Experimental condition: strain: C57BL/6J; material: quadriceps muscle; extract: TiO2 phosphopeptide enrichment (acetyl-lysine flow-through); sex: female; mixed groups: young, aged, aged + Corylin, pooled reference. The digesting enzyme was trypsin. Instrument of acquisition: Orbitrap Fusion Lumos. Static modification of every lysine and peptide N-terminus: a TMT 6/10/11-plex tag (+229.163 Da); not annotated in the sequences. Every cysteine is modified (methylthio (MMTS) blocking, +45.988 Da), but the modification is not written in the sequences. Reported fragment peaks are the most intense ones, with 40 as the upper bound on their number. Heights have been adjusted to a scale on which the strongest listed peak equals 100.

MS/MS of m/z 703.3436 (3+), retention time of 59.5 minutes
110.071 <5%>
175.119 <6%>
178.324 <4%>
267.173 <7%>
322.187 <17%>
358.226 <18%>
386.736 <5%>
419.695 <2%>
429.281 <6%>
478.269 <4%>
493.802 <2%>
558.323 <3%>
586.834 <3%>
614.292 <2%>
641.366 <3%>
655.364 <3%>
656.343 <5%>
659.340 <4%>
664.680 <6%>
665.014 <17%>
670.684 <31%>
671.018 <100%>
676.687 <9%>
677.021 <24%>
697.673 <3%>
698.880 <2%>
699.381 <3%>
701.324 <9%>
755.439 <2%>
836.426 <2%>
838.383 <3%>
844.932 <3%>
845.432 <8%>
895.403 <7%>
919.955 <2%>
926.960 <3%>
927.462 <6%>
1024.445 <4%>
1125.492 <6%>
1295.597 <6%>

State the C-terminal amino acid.
Arginine, written R.

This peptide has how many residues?
Number of residues: 15.

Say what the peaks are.
175.12  y1 +R
322.19  y2 +F
614.29  y4 +YE
701.32  y5 +S
838.38  y6 +H
419.70  y6^2
895.40  y7 +G
1024.45  y8 +E
1125.49  y9 +T
1295.60  y11 +GL
267.17  b2^2 +FR
358.23  b4-H3PO4^2
386.74  b5-H3PO4^2
493.80  b7-H3PO4^2
558.32  b8-H3PO4^2
586.83  b9-H3PO4^2
655.36  b10-H3PO4^2
698.88  b11-H3PO4^2
844.93  b13-H3PO4^2
670.68  precursor-H3PO4^3
697.67  precursor-NH3^3
110.07  imm(H)
699.38  b11-H3PO4^2+i

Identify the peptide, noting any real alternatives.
{"FRVT[+79.9663]GLTEGHSYEFR": "very strong, 99%"}

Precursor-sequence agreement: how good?
The m/z should be 703.3436 in theory, so the error is -0.1 ppm.

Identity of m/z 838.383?
You are looking at y6 at m/z 838.383, which corresponds to the last 6 residues (HSYEFR), charge 1+.